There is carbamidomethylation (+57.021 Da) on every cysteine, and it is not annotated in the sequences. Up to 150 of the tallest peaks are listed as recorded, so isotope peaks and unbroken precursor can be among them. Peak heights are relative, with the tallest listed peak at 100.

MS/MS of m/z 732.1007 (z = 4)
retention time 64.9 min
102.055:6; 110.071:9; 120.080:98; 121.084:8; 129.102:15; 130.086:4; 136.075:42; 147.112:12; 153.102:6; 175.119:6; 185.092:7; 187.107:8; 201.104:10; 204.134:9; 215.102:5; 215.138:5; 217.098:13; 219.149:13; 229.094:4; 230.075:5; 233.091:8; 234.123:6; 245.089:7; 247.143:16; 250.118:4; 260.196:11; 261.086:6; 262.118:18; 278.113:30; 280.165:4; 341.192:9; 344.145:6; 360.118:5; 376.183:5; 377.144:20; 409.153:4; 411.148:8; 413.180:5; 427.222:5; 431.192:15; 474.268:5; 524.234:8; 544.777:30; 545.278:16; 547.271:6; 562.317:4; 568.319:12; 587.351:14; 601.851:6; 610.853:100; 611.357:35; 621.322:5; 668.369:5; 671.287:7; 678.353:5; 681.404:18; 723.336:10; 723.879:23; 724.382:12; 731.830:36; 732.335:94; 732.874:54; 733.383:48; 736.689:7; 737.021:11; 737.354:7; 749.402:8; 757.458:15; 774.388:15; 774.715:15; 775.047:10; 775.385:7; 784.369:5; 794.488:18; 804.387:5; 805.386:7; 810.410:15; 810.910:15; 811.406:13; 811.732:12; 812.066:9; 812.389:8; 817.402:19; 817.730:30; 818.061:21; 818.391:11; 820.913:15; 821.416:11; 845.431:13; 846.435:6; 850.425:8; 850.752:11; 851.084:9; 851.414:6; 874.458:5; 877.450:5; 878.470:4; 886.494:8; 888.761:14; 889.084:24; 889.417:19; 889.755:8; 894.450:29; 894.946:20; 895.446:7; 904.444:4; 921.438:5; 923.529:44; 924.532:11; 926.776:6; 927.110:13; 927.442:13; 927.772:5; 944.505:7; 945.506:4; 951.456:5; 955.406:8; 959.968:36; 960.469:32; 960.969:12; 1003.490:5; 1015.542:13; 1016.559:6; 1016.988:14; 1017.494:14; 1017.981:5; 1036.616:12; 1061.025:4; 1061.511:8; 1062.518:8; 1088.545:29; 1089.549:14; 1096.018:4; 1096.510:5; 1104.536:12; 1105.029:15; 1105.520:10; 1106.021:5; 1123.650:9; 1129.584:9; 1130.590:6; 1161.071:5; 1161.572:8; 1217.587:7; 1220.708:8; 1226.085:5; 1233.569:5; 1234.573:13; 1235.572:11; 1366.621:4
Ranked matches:
#1 FNDVELSDEEKPANAHNAVANIGDDLK [0.99]
Modifications: none; Error: -1.7 ppm; Matched intensity: 29%; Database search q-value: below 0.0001; Stretches of unproven order: P12-H16, N21-I22, G23-D25
Matched peaks: y1 at 147.112, y2 at 260.196, y5 at 547.271, y7 at 774.388, y8 at 845.431, y9 at 944.505, y10 at 1015.542, y11 at 1129.584, y16++ at 810.410, y17++ at 874.458, y19++ at 1003.490, y20++ at 1061.025, y21++ at 1104.536, y21+++ at 736.689, y22++ at 1161.071, y23+++ at 817.402, y24+++ at 850.425, y25+++ at 888.761, y26+++ at 926.776, b2 at 262.118, b3 at 377.144, b26+++ at 927.110, y1-H2O at 129.102, y1-NH3 at 130.086, y21-NH3++ at 1096.018, b2-NH3 at 245.089, b3-NH3 at 360.118, a2 at 234.123, int(DVE) at 344.145, immonium E at 102.055, immonium H at 110.071, immonium F at 120.080, immonium F 13C at 121.084, y21+++ 13C at 737.021, y21+++ 13C2 at 737.354, y7 13C at 775.385, y16++ 13C at 810.910, y16++ 13C2 at 811.406, y23+++ 13C at 817.730, y23+++ 13C2 at 818.061, y23+++ 13C3 at 818.391, y8 13C at 846.435, b26+++ 13C at 927.442, b26+++ 13C2 at 927.772, y9 13C at 945.506, y21-NH3++ 13C at 1096.510, y21++ 13C at 1105.029, y11 13C at 1130.590, y22++ 13C at 1161.572
Likely co-fragmented peptide: EDPSIEIINIHGK, 2+, precursor 732.89. Ions: y2 at 204.134, y3 at 341.192, y5 at 568.319, b6 at 671.287, y6 at 681.404, b7 at 784.369, y7 at 794.488, y8 at 923.529, y9 at 1036.616, y10 at 1123.650

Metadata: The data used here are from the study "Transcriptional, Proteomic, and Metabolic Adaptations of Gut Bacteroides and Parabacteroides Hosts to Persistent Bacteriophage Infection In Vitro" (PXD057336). Cleaved with trypsin. Recorded with HCD fragmentation (instrument: Orbitrap Exploris 480).